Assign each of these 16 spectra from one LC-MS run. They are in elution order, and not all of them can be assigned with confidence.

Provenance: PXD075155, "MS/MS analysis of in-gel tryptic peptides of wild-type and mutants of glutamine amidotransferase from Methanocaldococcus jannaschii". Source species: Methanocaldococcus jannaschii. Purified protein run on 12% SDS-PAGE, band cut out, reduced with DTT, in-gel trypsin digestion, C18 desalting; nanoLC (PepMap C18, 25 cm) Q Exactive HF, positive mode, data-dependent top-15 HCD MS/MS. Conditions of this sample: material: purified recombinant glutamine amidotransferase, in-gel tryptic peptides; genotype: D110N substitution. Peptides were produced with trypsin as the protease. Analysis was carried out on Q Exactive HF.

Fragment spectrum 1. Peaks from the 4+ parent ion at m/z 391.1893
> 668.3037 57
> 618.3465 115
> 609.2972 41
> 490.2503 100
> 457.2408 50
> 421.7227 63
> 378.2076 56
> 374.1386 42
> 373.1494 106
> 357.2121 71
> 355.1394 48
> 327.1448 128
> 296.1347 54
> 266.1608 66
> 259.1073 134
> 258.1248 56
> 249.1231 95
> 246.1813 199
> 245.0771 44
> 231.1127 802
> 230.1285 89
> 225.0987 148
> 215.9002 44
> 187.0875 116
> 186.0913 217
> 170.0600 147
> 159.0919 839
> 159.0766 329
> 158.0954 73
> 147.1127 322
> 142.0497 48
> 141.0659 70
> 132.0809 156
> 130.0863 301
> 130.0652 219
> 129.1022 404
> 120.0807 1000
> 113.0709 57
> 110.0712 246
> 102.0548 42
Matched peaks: y1 147.1127 | y2 246.1813 | y4 490.2503 | y5 618.3465 | y6 2+ 378.2076 | y7 2+ 421.7227 | y8 2+ 457.2408 | y1-H2O 129.1022 | y1-NH3 130.0863 | y3-H2O 357.2121 | b2-H2O 259.1073 | b3-H2O 374.1386 | a1 102.0548 | a2 249.1231 | internal AS-H2O 141.0659 | internal AS 159.0766 | internal SH 225.0987 | internal AW-CO 230.1285 | internal DE 245.0771 | internal AW 258.1248 | internal HK 266.1608 | internal ASH 296.1347 | internal N(+0.98)AW 373.1494 | immonium H 110.0712 | immonium F 120.0807 | immonium W 159.0919
Proposed peptide: EFN(+0.98)AWASHKDEVK
Certainty: about even, 45%
Runners-up: EFNAWASHKDEVK as its M+1 isotope (about even, 45%)
The 1 Da shift has two readings: isotope or deamidation.

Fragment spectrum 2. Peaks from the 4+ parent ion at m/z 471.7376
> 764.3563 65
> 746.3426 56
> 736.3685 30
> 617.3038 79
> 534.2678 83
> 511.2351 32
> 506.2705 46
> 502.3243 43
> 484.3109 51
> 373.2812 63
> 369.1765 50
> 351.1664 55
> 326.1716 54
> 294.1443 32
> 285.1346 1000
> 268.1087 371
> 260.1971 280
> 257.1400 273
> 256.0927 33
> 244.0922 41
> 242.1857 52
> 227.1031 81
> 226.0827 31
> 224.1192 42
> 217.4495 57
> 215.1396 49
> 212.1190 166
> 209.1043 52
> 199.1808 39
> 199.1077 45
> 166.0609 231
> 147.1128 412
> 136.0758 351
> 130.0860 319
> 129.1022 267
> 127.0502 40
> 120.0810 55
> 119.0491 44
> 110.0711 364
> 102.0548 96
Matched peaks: y1 147.1128 | y2 260.1971 | y3 373.2812 | y4 502.3243 | b2 285.1346 | b4 511.2351 | y1-H2O 129.1022 | y1-NH3 130.0860 | y2-H2O 242.1857 | y4-H2O 484.3109 | a2 257.1400 | internal PE-CO 199.1077 | internal AH 209.1043 | internal NE-H2O 226.0827 | internal PE 227.1031 | internal NE 244.0922 | internal PEV 326.1716 | internal PEVAH 534.2678 | immonium E 102.0548 | immonium H 110.0711 | immonium F 120.0810 | immonium Y 136.0758
Proposed peptide: FHPEVAHTEYGNEILK
Certainty: highly likely, 90%
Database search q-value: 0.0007
Specificity: one end was not made by the enzyme

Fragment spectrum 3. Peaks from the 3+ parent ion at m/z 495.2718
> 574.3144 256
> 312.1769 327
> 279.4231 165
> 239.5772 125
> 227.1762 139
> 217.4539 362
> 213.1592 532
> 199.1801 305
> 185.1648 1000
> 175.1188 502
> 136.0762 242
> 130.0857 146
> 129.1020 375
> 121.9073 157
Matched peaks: y1 175.1188 | y2 312.1769 | y4 574.3144 | b2 213.1592 | a2 185.1648 | internal IL-CO 199.1801 | internal IL 227.1762 | immonium Y 136.0762
Proposed peptide: IVILDNGGQYVHR
Certainty: highly likely, 85%
Runners-up: something unlisted (less likely, 15%)
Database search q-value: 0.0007

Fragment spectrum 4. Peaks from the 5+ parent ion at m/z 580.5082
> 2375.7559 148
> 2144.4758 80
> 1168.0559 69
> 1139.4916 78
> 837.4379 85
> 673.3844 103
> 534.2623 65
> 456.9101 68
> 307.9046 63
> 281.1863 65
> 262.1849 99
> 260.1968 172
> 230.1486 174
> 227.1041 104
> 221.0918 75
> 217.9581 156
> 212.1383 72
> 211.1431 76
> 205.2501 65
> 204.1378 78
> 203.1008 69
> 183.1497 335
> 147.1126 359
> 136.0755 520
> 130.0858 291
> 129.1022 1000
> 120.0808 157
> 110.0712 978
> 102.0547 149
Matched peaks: y1 147.1126 | y2 260.1968 | y6 673.3844 | b2 230.1486 | y1-H2O 129.1022 | y1-NH3 130.0858 | b2-H2O 212.1383 | internal PI-CO 183.1497 | internal PI 211.1431 | internal YG 221.0918 | internal PE 227.1041 | immonium E 102.0547 | immonium H 110.0712 | immonium F 120.0808 | immonium Y 136.0755
Proposed peptide: KTKPIYGVQFHPEVAHTEYGNEILK
Certainty: about even, 60%
Runners-up: something unlisted (about even, 40%)

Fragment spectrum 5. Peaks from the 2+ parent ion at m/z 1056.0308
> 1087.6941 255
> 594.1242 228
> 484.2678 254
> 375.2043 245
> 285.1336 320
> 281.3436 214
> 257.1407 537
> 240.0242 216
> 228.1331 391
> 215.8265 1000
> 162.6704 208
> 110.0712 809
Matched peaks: no ion series assigned
Proposed peptide: no reliable match

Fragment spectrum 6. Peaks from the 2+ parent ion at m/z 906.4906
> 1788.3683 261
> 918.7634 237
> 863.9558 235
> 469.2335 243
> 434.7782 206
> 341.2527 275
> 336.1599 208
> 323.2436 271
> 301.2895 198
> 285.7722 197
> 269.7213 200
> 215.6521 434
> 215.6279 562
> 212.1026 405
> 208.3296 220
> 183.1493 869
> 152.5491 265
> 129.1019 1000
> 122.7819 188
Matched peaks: b3 341.2527 | y1-H2O 129.1019 | b3-H2O 323.2436
Proposed peptide: KIVPNTTPLEEIESNK
Certainty: about even, 60%
Runners-up: something unlisted (about even, 40%)

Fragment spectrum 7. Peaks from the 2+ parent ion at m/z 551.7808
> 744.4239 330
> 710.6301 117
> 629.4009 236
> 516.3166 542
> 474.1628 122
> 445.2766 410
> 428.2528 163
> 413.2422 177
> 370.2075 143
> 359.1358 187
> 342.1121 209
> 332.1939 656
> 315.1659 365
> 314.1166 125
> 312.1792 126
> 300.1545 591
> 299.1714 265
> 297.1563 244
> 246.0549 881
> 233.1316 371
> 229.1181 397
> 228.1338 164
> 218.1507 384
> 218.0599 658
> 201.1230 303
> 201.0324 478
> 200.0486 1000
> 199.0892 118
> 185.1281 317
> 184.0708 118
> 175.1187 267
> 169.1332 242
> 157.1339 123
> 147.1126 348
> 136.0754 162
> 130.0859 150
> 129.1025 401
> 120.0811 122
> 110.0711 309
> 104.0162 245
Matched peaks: y1 147.1126 | y2 218.1507 | y3 332.1939 | y4 445.2766 | y5 516.3166 | y6 629.4009 | y7 744.4239 | b2 246.0549 | b3 359.1358 | b4 474.1628 | y1-H2O 129.1025 | y1-NH3 130.0859 | y2-NH3 201.1230 | y3-NH3 315.1659 | y4-NH3 428.2528 | b3-NH3 342.1121 | a2 218.0599 | internal IA-CO 157.1339 | internal IA 185.1281 | internal LN 228.1338 | internal ID 229.1181 | internal ALN 299.1714 | internal DIA 300.1545 | internal ALNA 370.2075 | internal IDIA 413.2422
Proposed peptide: (+27.99)-NCIDIALNAK
Certainty: highly likely, 85%
Runners-up: something unlisted (less likely, 15%)
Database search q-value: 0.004

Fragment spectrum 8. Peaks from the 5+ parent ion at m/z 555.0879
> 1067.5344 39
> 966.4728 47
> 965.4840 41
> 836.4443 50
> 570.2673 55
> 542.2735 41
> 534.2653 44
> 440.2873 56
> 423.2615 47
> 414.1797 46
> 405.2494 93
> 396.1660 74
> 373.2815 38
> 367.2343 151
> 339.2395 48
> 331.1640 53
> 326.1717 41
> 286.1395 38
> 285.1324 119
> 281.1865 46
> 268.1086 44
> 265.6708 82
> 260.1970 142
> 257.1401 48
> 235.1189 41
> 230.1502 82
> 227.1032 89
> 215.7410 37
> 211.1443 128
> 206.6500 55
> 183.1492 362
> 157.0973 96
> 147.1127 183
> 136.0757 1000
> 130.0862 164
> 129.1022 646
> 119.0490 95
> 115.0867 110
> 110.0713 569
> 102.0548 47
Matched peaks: y1 147.1127 | y2 260.1970 | y3 373.2815 | y7 836.4443 | b2 230.1502 | b4 440.2873 | y1-H2O 129.1022 | y1-NH3 130.0862 | b4-NH3 423.2615 | internal GV 157.0973 | internal PI-CO 183.1492 | internal PI 211.1443 | internal PE 227.1032 | internal HP 235.1189 | internal FH-CO 257.1401 | internal FH 285.1324 | internal GVQ(+0.98) 286.1395 | internal PEV 326.1717 | internal KPI 339.2395 | internal Q(+0.98)FH 414.1797 | internal PEVAH 534.2653 | immonium E 102.0548 | immonium H 110.0713 | immonium Y 136.0757
Proposed peptide: TKPIYGVQ(+0.98)FHPEVAHTEYGNEILK
Certainty: less likely, 25%
Runners-up: TKPIYGVQFHPEVAHTEYGNEILK as its M+1 isotope (less likely, 25%); TKPIYGVQFHPEVAHTEYGN(+0.98)EILK (less likely, 20%); something unlisted (less likely, 30%)

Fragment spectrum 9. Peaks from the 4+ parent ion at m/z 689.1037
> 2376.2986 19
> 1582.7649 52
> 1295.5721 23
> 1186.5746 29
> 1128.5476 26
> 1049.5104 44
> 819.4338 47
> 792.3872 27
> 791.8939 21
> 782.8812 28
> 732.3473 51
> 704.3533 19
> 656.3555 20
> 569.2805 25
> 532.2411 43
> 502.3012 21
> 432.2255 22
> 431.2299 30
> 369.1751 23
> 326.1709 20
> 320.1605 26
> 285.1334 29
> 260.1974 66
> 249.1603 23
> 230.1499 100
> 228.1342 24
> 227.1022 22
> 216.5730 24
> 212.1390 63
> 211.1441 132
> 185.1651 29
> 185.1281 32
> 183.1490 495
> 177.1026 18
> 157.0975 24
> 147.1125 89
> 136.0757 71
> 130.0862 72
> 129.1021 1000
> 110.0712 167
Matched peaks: y1 147.1125 | y2 260.1974 | y6 656.3555 | y7 819.4338 | y9 1049.5104 | y10 1186.5746 | y14 1582.7649 | y14 2+ 791.8939 | b2 230.1499 | y1-H2O 129.1021 | y1-NH3 130.0862 | y14-H2O 2+ 782.8812 | b2-H2O 212.1390 | internal YGV 320.1605 | internal PEV 326.1709 | internal PIYG 431.2299 | internal GVQF 432.2255 | internal KPIY 502.3012 | immonium H 110.0712 | immonium Y 136.0757
Proposed peptide: TKPIYGVQFHPEVAHTEYGN(-17.03)EILK
Certainty: less likely, 35%
Runners-up: something unlisted (more likely than not, 65%)

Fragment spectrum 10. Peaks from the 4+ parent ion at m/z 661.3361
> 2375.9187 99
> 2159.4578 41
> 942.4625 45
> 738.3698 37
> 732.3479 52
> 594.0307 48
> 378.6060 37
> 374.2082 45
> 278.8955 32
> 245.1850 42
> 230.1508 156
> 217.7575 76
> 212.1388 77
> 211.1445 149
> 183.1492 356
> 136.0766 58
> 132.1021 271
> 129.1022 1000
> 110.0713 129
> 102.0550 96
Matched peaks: y1 132.1021 | y2 245.1850 | y16 2+ 942.4625 | b2 230.1508 | b2-H2O 212.1388 | internal PIY 374.2082 | immonium E 102.0550 | immonium H 110.0713 | immonium Y 136.0766
Proposed peptide: TKPIYGVQFHPEVAHTEYGNEIL
Certainty: about even, 60%
Runners-up: something unlisted (about even, 40%)

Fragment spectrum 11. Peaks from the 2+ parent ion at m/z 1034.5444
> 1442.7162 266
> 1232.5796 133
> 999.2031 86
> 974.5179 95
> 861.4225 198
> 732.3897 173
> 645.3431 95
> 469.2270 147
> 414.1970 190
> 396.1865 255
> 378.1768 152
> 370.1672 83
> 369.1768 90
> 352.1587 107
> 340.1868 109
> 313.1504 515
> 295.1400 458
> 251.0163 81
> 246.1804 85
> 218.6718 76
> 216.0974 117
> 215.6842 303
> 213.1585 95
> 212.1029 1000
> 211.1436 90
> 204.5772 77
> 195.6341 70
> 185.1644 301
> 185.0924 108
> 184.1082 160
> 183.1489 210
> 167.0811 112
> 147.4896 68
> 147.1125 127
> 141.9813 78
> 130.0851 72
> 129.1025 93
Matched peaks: y1 147.1125 | y2 246.1804 | y6 732.3897 | y7 861.4225 | y8 974.5179 | y10 1232.5796 | y12 1442.7162 | b2 213.1585 | y1-H2O 129.1025 | y1-NH3 130.0851 | a2 185.1644 | internal PNT-H2O 295.1400 | internal PNT 313.1504 | internal PLE 340.1868 | internal PNTT 414.1970 | internal PLEE 469.2270
Proposed peptide: IVPNTTPLEEIESNK(+27.99)EVK
Certainty: less likely, 25%
Runners-up: IVPNTTPLEEIES(+27.99)NKEVK (less likely, 15%); something unlisted (about even, 60%)
Positional isomers that this scan does not fully resolve.

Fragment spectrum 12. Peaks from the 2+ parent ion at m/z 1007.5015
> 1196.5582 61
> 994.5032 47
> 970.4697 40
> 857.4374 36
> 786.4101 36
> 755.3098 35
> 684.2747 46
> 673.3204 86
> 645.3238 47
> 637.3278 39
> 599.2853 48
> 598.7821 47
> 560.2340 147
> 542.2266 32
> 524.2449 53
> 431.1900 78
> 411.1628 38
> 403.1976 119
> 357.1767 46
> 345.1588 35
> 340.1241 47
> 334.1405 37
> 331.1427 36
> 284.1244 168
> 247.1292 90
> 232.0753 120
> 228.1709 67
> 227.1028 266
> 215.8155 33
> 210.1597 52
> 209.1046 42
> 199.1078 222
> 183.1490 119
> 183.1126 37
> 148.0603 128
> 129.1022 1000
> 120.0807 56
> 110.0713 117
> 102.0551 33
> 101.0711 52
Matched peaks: y1 148.0603 | y2 247.1292 | b2 228.1709 | y3-H2O 357.1767 | b2-H2O 210.1597 | immonium Q 101.0711 | immonium E 102.0551 | immonium H 110.0713 | immonium F 120.0807
Proposed peptide: KVPEGFEILAHSDICQVE
Certainty: about even, 60%
Runners-up: something unlisted (about even, 40%)

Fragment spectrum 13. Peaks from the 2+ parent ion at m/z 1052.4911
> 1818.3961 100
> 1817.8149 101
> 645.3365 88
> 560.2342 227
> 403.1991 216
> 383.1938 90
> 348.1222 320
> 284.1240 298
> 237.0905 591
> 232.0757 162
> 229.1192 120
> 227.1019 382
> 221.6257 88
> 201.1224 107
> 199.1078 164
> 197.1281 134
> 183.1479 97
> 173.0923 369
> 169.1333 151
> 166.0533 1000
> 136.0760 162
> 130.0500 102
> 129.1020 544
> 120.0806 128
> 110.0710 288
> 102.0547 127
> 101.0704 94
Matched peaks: y1 166.0533 | y2 237.0905 | b2 197.1281 | b4 383.1938 | y2-CH4SO 173.0923 | y3-H2O 348.1222 | a2 169.1333 | internal PE-CO 199.1078 | internal DI-CO 201.1224 | internal PE 227.1019 | internal DI 229.1192 | internal CQ 232.0757 | internal PEG 284.1240 | internal PEGFE 560.2342 | immonium Q 101.0704 | immonium E 102.0547 | immonium H 110.0710 | immonium F 120.0806
Proposed peptide: VPEGFEILAHSDICQVEAM(+15.99)
Certainty: about even, 60%
Runners-up: something unlisted (about even, 40%)

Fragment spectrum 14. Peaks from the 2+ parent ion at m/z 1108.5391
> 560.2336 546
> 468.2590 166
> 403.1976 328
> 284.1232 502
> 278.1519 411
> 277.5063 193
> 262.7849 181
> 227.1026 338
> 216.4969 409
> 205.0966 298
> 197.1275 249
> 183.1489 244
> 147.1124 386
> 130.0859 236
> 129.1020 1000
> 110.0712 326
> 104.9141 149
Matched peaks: y1 147.1124 | y2 278.1519 | b2 197.1275 | y1-H2O 129.1020 | y1-NH3 130.0859 | internal PEG 284.1232 | internal PEGFE 560.2336 | immonium H 110.0712
Proposed peptide: VPEGFEILAHSDICQVEAMK
Certainty: less likely, 30%
Runners-up: something unlisted (more likely than not, 70%)

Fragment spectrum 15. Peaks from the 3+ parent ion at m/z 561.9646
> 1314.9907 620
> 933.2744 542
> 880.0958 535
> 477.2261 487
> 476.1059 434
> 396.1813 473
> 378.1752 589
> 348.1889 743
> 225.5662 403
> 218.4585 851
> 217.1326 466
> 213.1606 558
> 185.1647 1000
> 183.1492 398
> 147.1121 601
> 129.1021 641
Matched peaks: y1 147.1121 | y3 348.1889 | y4 477.2261 | b2 213.1606 | y1-H2O 129.1021 | a2 185.1647
Proposed peptide: IVPNTTPLEEIESNK
Certainty: highly likely, 90%
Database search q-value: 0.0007

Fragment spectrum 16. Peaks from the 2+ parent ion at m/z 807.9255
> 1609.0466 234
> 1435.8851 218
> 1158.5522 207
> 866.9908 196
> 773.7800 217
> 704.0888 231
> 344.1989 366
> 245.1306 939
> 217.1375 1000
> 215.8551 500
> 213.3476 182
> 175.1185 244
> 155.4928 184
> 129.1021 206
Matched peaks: y1 175.1185 | y10 1158.5522 | b2 245.1306 | b3 344.1989 | a2 217.1375
Proposed peptide: MIVILDNGGQYVHR
Certainty: highly likely, 85%
Runners-up: something unlisted (less likely, 15%)
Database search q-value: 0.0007